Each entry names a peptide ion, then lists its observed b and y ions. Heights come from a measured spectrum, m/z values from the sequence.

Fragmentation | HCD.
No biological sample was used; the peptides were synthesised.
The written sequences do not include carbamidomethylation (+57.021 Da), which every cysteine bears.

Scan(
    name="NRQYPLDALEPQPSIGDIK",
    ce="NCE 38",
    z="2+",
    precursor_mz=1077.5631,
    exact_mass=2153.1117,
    mz=[147.113,260.197,271.151,375.224,399.210,432.245,545.329,562.273,632.361,729.414,772.410,887.437,954.525,958.474,1071.558,1200.601,1297.654,1425.712,1894.929],
    h=[2448,3716,1492,560,772,2126,1067,1649,497,4148,458,10000,1342,1984,1207,6040,334,1814,396],
    ann=["y1","y2","b2","y3","b3","y4","y5","b4","y6","y7","b6","b7","y9","b8","b9","b10","b11","b12","b17"]
)

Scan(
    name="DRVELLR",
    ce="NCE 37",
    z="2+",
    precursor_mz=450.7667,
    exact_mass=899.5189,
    mz=[175.119,250.627,272.135,288.203,371.204,393.253,401.287,500.246,530.330,613.330,629.398,726.414],
    h=[8628,87,1155,1025,454,10000,3040,6572,4954,5479,6304,1820],
    ann=["y1","b4^2","b2","y2","b3","y6^2","y3","b4","y4","b5","y5","b6"]
)

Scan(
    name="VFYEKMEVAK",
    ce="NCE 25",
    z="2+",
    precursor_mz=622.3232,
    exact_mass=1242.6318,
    mz=[147.113,218.150,247.144,317.218,410.207,446.261,499.255,539.250,572.789,577.301,667.345,705.396,834.439,927.428,997.502,1026.496,1097.534,1144.571],
    h=[3381,1830,4810,1064,612,407,10000,575,7632,2156,313,2191,2942,620,8701,1074,1031,601],
    ann=["y1","y2","b2","y3","b3","y4","y8^2","b4","y9^2","y5","b5","y6","y7","b7","y8","b8","b9","y9"]
)

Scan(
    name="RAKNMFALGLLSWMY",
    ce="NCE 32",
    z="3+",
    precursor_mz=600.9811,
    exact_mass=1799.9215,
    mz=[182.081,228.146,313.122,356.240,410.218,466.760,470.283,495.271,551.813,601.324,608.355,651.871,744.911,748.392,787.399,810.431,819.429,932.513,989.535,1102.619,1215.703,1302.735],
    h=[10000,205,4392,279,145,774,228,1720,4146,3108,1985,2998,1061,484,262,390,620,501,698,888,336,592],
    ann=["y1","b2","y2","b3","b7^2","b8^2","b4","b9^2","b10^2","b5","b11^2","b12^2","b13^2","b6","y13^2","b14^2","b7","b8","b9","b10","b11","b12"]
)

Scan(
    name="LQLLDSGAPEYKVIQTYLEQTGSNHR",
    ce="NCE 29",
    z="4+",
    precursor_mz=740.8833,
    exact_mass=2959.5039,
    mz=[175.119,242.150,285.641,312.178,336.165,355.234,400.194,464.715,468.318,513.253,521.257,570.274,583.345,602.789,646.334,653.313,671.322,707.882,717.342,721.699,745.378,764.385,773.884,793.396,798.436,799.381,823.418,828.454,831.738,869.433,878.978,887.466,907.128,928.423,960.509,968.997,1024.531,1033.519,1041.507,1082.045,1117.564,1146.074,1189.590,1204.571,1247.104,1305.618,1433.677],
    h=[584,10000,216,371,245,3350,295,426,407,345,637,2125,230,267,249,426,1866,156,248,1836,296,706,216,1432,329,1700,430,158,1902,1877,186,387,2900,1790,316,389,190,169,907,2808,252,382,515,339,738,283,208],
    ann=["y1","b2","y5^2","y2","y6^2","b3","y7^2","y8^2","b4","y4","y9^2","y5","b5","y10^2","y16^3","y11^2","y6","b13^2","y12^2","y18^3","y19^3","y20^3","y13^2","y21^3","b8","y7","y14^2","b15^2","y22^3","y23^3","b16^2","y15^2","y24^3","y8","b17^2","y16^2","b10","y17^2","y9","y18^2","y19^2","y20^2","y21^2","y10","y22^2","y11","y12"]
)

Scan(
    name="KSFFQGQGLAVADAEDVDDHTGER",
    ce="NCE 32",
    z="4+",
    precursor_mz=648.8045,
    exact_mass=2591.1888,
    mz=[175.119,348.179,361.183,412.208,440.719,462.231,497.261,510.271,522.223,532.780,586.744,599.290,622.263,638.330,675.346,679.776,695.351,714.317,715.295,764.829,800.348,823.410,829.344,880.431,928.412,993.515,1043.439,1064.552,1172.481],
    h=[3994,821,1547,969,2146,2210,833,920,1901,944,2370,3394,5920,1210,1425,5781,1445,2819,10000,3257,2796,2095,5444,6455,2200,2692,4036,3451,1704],
    ann=["y1","b6^2","y3","b7^2","b8^2","y4","b9^2","b4","y9^2","b10^2","y10^2","y5","y11^2","b5","b13^2","y12^2","b6","y6","y13^2","y14^2","y15^2","b7","y7","b8","y8","b9","y9","b10","y10"]
)

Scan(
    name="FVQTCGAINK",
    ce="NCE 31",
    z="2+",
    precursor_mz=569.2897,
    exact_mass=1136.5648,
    mz=[147.113,247.144,261.156,374.240,375.203,446.221,502.298,662.329,693.302,763.377,891.435],
    h=[3694,5703,3521,1487,2361,1189,2233,3325,1384,7979,10000],
    ann=["y1","b2","y2","y3","b3","y8^2","y5","y6","b6","y7","y8"]
)

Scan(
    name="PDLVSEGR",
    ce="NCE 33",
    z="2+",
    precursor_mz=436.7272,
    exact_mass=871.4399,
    mz=[175.119,213.087,232.140,326.171,361.183,425.239,448.215,512.271,547.283,660.367,775.394],
    h=[936,10000,2401,4841,739,474,9111,49,7437,8062,9927],
    ann=["y1","b2","y2","b3","y3","b4","y4","b5","y5","y6","y7"]
)

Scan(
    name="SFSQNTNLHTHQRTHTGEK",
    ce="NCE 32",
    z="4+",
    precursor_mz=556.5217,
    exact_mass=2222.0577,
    mz=[147.113,235.108,322.140,333.177,547.279,591.963,597.802,634.294,634.649,663.660,666.332,722.874,779.895,830.419,887.441],
    h=[2043,4136,843,1044,2054,2874,2485,1425,1301,5493,6025,1283,3367,3525,10000],
    ann=["y1","b2","b3","y3","y9^2","y15^3","y10^2","b11^2","y16^3","y17^3","y11^2","y12^2","y13^2","y14^2","y15^2"]
)

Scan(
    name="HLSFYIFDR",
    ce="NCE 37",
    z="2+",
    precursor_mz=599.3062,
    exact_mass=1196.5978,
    mz=[175.119,251.150,338.182,437.214,485.251,512.250,550.298,648.314,713.362,761.398,860.430,947.462,1060.546],
    h=[5005,7124,442,573,127,104,575,242,963,151,1415,10000,3887],
    ann=["y1","b2","b3","y3","b4","b8^2","y4","b5","y5","b6","y6","y7","y8"]
)